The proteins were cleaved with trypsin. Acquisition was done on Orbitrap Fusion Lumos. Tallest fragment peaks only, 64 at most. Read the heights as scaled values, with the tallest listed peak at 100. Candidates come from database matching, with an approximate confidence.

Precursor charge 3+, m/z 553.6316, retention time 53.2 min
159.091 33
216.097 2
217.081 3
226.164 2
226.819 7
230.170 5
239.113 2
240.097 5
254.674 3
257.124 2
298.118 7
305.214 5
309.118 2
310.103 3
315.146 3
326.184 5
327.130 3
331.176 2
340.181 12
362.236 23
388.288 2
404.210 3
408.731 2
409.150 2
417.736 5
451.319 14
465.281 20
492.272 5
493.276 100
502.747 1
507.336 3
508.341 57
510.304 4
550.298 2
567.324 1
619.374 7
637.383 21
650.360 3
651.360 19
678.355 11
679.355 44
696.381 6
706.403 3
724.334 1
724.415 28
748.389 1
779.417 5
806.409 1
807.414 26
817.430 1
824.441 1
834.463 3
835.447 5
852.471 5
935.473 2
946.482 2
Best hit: (tmtpro)-GMWQQSEGK(tmtpro) (99%)
Mods: a TMTpro tag on the N-terminus and a TMTpro tag on K9; Formula: C60[13C]14H117N15[15N]4O21S; Explained intensity: 80%; Cleavages seen: 8 of 8; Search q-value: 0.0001; Measured neutral mass: 1657.873 Da
Peaks accounted for:
m/z 451.319: y1
m/z 226.164: y1²⁺
m/z 508.341: y2
m/z 254.674: y2²⁺
m/z 637.383: y3
m/z 724.415: y4
m/z 852.471: y5
m/z 362.236: b1
m/z 493.276: b2
m/z 679.355: b3
m/z 807.414: b4
m/z 935.473: b5
m/z 619.374: y3-H2O
m/z 706.403: y4-H2O
m/z 834.463: y5-H2O
m/z 835.447: y5-NH3
m/z 417.736: y5-H2O²⁺
m/z 465.281: a2
m/z 651.360: a3
m/z 779.417: a4
m/z 216.097: internal-QS
m/z 217.081: internal-SE
m/z 257.124: internal-QQ
m/z 315.146: internal-WQ
m/z 159.091: immonium W
m/z 305.214: intact tag